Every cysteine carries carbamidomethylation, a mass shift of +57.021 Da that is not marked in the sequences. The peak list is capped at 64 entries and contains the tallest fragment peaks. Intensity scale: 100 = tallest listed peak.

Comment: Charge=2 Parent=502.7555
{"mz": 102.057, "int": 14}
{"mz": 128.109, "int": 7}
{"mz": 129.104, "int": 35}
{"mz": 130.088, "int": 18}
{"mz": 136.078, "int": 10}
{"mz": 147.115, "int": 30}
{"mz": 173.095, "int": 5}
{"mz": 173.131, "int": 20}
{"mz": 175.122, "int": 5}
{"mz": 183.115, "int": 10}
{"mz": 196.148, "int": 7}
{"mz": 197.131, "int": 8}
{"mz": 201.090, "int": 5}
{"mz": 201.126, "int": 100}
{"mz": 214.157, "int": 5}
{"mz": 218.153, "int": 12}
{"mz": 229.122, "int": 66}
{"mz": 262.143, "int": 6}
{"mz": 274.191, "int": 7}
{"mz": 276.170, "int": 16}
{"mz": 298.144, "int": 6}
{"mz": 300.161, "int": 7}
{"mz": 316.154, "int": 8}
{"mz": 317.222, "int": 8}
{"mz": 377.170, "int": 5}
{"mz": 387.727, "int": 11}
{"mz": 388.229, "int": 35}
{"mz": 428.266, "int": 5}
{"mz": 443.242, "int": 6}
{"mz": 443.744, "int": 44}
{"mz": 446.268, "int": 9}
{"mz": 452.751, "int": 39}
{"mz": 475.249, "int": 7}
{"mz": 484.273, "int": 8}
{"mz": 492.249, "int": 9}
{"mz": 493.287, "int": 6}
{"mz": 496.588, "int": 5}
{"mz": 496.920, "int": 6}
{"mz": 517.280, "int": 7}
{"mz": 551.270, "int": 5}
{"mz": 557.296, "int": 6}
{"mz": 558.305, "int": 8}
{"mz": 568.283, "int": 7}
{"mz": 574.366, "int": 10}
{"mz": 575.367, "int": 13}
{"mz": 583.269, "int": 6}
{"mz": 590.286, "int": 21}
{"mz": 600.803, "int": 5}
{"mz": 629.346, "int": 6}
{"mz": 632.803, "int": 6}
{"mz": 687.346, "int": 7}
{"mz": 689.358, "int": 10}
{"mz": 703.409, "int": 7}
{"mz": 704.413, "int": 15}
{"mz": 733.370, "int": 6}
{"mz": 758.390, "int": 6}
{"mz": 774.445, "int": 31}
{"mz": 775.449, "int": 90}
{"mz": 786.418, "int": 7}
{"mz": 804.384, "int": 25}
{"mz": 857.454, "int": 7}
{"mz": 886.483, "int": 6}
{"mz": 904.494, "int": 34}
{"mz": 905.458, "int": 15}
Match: VTDVGGVDDK (confidence 99%)
Mods: none
Calculated monoisotopic mass: 1003.4822 Da
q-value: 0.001
Observed mass: 1003.496 Da
Labelled peaks: 201.126 b(2); 129.104 y(1)-18; 147.115 y(1); 804.384 y(8); 590.286 y(6); 173.131 a(2); 130.088 y(1)-17; 689.358 y(7); 183.115 b(2)-18; 316.154 b(3); 262.143 y(2); 298.144 b(3)-18; 377.170 y(3)

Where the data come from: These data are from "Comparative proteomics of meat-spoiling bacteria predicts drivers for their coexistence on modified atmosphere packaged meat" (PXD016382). Experimental condition: material: bacterial cells; medium: meat simulation medium; time: exponential growth phase. Protein cleavage by trypsin. Which instrument and fragmentation? Q Exactive HF-X and HCD.